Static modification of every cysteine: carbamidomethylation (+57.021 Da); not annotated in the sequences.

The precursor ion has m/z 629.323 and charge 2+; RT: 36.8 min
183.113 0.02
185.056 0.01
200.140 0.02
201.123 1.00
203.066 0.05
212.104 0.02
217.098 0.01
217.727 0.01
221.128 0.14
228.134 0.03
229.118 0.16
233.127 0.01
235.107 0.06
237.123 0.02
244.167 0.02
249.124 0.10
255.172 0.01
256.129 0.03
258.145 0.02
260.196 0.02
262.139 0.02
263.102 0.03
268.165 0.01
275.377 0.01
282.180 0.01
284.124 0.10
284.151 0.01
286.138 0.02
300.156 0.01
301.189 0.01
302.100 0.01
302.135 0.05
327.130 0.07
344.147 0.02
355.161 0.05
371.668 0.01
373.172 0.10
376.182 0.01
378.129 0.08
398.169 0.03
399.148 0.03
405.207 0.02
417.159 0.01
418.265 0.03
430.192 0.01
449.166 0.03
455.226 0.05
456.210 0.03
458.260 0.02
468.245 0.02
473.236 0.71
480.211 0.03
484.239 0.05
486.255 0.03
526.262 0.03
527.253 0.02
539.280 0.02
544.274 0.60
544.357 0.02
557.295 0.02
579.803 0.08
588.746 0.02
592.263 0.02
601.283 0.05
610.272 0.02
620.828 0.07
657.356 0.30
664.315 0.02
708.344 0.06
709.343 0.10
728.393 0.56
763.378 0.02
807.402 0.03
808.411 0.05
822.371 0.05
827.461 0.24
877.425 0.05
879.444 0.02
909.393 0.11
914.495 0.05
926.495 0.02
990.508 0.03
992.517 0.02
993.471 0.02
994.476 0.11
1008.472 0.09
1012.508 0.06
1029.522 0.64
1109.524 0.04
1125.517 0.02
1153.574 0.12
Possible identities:
1) DIN[+0.9840]SVAIAPNDK: near certain
Modified residues: deamidation on N3
Elemental formula: C53H88N14O21
Share of listed intensity explained: 68%
Protein match: Transducin beta-like protein 3 (TBL3, Q12788)
Position in protein: 481-492
Assignments: 185.06 is N[+0.9840]S-H2O internal | 201.12 is a2 | 203.07 is N[+0.9840]S internal | 212.10 is PN internal | 229.12 is b2 | 258.15 is SVA internal | 262.14 is y2 | 282.18 is IAP internal | 284.12 is N[+0.9840]SV-H2O internal | 302.14 is N[+0.9840]SV internal | 327.13 is PND internal | 344.15 is b3 | 373.17 is N[+0.9840]SVA internal | 376.18 is y3 | 398.17 is APND internal | 455.23 is y4-H2O | 456.21 is y4-NH3 | 473.24 is y4 | 526.26 is y5-H2O | 544.27 is y5 | 601.28 is b6 | 657.36 is y6 | 728.39 is y7 | 827.46 is y8 | 914.50 is y9 | 1029.52 is y10

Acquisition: Biological source: Homo sapiens. Sample details: run type: fraction series; material: cell lysate tryptic digest; method: 2D SCX-RP UHPLC-MS/MS, short gradients; fraction: SCX 5 mM salt step. Proteolysis was carried out with trypsin. Fragmentation: HCD.